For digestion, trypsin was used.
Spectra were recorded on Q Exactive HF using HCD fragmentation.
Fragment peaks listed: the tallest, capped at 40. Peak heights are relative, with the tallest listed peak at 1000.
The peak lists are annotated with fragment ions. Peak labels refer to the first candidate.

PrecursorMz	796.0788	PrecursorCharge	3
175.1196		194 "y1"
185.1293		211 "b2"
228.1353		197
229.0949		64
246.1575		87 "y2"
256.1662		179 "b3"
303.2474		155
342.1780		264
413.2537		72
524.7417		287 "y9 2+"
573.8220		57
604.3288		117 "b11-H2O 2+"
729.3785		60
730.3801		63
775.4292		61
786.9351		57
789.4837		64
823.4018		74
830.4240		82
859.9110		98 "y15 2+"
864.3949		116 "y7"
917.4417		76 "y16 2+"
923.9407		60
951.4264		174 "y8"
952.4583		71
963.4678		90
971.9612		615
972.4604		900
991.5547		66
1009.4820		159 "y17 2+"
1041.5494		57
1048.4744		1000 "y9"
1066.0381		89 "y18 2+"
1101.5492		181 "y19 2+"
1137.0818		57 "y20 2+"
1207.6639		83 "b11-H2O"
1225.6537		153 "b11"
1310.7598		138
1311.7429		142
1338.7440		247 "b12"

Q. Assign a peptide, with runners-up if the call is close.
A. LAALK[Propionyl]DERQGSIPSTQEMEAR [strong, 90%]